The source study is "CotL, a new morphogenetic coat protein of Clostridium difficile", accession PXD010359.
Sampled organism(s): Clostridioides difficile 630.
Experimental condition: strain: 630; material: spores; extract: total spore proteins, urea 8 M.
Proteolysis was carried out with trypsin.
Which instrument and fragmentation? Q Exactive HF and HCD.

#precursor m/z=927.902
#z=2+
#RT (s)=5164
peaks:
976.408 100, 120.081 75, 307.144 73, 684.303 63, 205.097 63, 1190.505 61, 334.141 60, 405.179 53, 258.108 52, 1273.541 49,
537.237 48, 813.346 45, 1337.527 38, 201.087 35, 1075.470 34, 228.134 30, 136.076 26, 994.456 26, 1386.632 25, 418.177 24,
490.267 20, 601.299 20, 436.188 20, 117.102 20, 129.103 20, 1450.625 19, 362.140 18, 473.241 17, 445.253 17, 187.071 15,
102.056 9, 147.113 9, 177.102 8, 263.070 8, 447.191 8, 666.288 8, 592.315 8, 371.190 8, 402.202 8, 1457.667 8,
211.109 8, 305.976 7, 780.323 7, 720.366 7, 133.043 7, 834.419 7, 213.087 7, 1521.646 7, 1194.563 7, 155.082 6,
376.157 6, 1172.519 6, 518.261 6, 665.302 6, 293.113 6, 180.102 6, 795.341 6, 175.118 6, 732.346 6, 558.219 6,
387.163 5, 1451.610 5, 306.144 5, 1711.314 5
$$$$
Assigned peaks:
mz,ion
147.113,y1 +K
307.144,y2 +C[+57.0215]
436.188,y3 +E
537.237,y4 +T
684.303,y5 +F
813.346,y6 +E
976.408,y7 +Y
1075.470,y8 +V
1190.505,y9 +D
1337.527,y10 +M[+15.9949]
1450.625,y11 +L
1521.646,y12 +A
205.097,b2 +FG
334.141,b3 +E
405.179,b4 +A
518.261,b5 +L
665.302,b6 +M[+15.9949]
780.323,b7 +D
129.103,y1-H2O
418.177,y3-H2O
666.288,y5-H2O
795.341,y6-H2O
1273.541,y10-CH4SO
1386.632,y11-CH4SO
1457.667,y12-CH4SO
387.163,b4-H2O
601.299,b6-CH4SO
177.102,a2
306.144,a3
490.267,a5
187.071,internal GE
201.087,internal EA
258.108,internal GEA
263.070,internal M[+15.9949]D
293.113,internal YE
362.140,internal M[+15.9949]DV
371.190,internal GEAL
376.157,internal LM[+15.9949]D
447.191,internal ALM[+15.9949]D
102.056,immonium E
120.081,immonium F
133.043,immonium C(cam)
136.076,immonium Y
Candidate: FGEALM[+15.9949]DVYEFTEC[+57.0215]K
Est. probability: 0.99
Modifications: oxidation on M6 and carbamidomethylation on C14; Chemical formula: C82H119N17O28S2; Share of listed intensity explained: 85%; Cleavages seen: 13 of 14; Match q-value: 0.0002; Source protein: Spore-coat protein, manganese catalase (cotCB, Q189E4); Position in protein: 173-187; Protein's organism: Clostridioides difficile; Neutral mass: 1853.789 Da